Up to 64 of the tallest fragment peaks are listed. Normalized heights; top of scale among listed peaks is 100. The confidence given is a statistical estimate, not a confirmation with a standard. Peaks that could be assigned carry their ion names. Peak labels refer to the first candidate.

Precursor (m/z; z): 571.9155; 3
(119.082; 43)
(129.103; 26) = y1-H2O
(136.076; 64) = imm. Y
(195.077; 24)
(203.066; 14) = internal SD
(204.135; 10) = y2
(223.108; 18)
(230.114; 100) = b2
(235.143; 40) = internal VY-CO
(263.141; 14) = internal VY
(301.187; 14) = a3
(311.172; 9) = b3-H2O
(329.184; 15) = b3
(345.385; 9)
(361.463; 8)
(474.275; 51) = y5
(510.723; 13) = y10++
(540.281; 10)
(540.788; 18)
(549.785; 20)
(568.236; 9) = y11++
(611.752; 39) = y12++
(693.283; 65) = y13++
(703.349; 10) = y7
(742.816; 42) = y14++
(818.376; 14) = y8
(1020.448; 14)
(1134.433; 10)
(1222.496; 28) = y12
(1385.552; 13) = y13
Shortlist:
1. TQVYSDSDDNDGGRGK, probability 0.99
PTMs: none; Elemental formula: C67H104N22O31; Calculated monoisotopic mass: 1712.7238 Da; Error: +0.5 ppm; Intensity explained: 77%; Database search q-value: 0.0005; Residues whose order the peaks leave open: T1-Q2, S7-D8, N10-D11, G12-R14, G15-K16

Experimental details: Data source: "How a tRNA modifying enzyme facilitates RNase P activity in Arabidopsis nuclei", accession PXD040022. Origin (species): Nicotiana benthamiana. The sample: material: leaves; extract: immunoprecipitation. Digestion: trypsin. Data were collected on Q Exactive.